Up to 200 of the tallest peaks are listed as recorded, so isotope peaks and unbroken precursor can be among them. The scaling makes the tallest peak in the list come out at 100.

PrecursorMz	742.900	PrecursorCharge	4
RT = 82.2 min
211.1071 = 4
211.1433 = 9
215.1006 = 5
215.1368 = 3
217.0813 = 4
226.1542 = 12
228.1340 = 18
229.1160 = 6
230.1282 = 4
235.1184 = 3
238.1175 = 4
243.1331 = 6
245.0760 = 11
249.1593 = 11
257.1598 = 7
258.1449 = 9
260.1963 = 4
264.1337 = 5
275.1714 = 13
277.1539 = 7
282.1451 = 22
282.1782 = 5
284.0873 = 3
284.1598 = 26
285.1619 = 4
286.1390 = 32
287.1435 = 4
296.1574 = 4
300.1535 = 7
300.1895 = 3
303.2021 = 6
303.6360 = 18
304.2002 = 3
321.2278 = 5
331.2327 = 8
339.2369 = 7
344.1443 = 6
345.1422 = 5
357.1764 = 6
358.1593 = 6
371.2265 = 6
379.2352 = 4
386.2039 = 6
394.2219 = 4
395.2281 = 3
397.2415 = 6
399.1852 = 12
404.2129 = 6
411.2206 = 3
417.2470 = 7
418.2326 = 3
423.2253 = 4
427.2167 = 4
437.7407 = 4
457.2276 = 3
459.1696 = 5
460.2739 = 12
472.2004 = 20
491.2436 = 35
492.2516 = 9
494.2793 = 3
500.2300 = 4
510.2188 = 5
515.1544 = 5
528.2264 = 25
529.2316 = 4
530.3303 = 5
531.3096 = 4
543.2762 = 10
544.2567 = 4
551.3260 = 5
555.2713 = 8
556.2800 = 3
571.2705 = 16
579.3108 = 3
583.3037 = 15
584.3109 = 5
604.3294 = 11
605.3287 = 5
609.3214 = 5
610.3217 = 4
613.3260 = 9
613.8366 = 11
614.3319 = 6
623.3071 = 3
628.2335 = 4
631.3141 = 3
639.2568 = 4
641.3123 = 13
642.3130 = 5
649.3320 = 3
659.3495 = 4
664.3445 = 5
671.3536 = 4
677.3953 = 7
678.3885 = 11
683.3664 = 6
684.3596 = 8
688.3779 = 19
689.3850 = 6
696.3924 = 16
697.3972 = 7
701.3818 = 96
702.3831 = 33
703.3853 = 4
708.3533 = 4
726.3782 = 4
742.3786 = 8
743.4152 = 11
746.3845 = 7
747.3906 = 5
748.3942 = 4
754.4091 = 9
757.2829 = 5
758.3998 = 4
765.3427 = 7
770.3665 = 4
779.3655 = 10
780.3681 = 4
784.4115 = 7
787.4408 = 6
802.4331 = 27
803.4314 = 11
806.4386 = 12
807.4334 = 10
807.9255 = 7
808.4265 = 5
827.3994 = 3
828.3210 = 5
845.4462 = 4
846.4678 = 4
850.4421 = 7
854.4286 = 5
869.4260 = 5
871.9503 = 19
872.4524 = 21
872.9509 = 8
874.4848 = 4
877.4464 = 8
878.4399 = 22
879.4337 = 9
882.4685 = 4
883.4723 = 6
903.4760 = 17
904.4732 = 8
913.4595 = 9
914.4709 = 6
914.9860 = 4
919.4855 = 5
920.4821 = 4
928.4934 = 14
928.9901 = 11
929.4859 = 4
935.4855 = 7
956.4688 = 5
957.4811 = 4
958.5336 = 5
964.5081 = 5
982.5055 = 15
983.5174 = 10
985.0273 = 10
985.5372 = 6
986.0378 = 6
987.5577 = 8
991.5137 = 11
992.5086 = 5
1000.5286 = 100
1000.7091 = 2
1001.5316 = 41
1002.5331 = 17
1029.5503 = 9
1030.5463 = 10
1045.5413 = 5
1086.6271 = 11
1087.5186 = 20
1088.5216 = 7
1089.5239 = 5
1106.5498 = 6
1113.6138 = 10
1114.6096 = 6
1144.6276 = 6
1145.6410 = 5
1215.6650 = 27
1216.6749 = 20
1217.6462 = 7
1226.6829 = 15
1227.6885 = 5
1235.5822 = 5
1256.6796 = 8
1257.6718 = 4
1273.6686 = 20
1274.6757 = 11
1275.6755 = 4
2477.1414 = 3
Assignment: KPLPDHVSIVEPK[+58.0055]DEILPTTPISEQK
Probability: 0.70
Other possibilities: something else [0.30]
Observed mass: 2967.571 Da
Ion assignments: 275.1714 y2 | 404.2129 y3 | 491.2436 y4 | 604.3294 y5 | 701.3818 y6 | 802.4331 y7 | 903.4760 y8 | 1000.5286 y9 | 1113.6138 y10 | 1226.6829 y11 | 991.5137 y17++ | 877.4464 y23+++ | 226.1542 b2 | 339.2369 b3 | 551.3260 b5 | 688.3779 b6 | 230.1282 b6+++ | 787.4408 b7 | 394.2219 b7++ | 874.4848 b8 | 437.7407 b8++ | 987.5577 b9 | 494.2793 b9++ | 1086.6271 b10 | 1215.6650 b11 | 871.9503 b15++ | 928.4934 b16++ | 985.0273 b17++ | 257.1598 y2-H2O | 258.1449 y2-NH3 | 386.2039 y3-H2O | 683.3664 y6-H2O | 684.3596 y6-NH3 | 784.4115 y7-H2O | 982.5055 y9-H2O | 321.2278 b3-H2O | 671.3536 b6-NH3 | 919.4855 b16-H2O++ | 211.1071 internal-VE-H2O | 211.1433 internal-PL | 215.1368 internal-EI-CO | 217.0813 internal-SE | 229.1160 internal-VE | 243.1331 internal-EI | 245.0760 internal-DE | 282.1451 internal-PTT-H2O | 282.1782 internal-VSI-H2O | 284.1598 internal-PK[+58.0055] | 300.1535 internal-PTT | 300.1895 internal-VSI | 345.1422 internal-SEQ | 358.1593 internal-DEI | 399.1852 internal-PK[+58.0055]D | 423.2253 internal-PLPD | 427.2167 internal-PISE | 528.2264 internal-EPK[+58.0055]D | 544.2567 internal-K[+58.0055]DEI | 641.3123 internal-PK[+58.0055]DEI | 649.3320 internal-PDHVSI | 659.3495 internal-PLPDHV | 285.1619 internal-PK[+58.0055] iso1 | 492.2516 y4 iso1 | 529.2316 internal-EPK[+58.0055]D iso1 | 605.3287 y5 iso1 | 642.3130 internal-PK[+58.0055]DEI iso1 | 689.3850 b6 iso1 | 702.3831 y6 iso1 | 703.3853 y6 iso2 | 803.4314 y7 iso1 | 872.4524 b15++ iso1 | 872.9509 b15++ iso2 | 904.4732 y8 iso1 | 928.9901 b16++ iso1 | 929.4859 b16++ iso2 | 983.5174 y9-H2O iso1 | 985.5372 b17++ iso1 | 986.0378 b17++ iso2 | 1001.5316 y9 iso1 | 1002.5331 y9 iso2 | 1114.6096 y10 iso1 | 1216.6749 b11 iso1 | 1227.6885 y11 iso1

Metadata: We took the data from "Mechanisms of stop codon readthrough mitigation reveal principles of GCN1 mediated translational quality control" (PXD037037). The study's record names Caenorhabditis elegans and Homo sapiens. The enzyme used for digestion was trypsin. Instrument used: Q Exactive HF. Fragmentation used: HCD.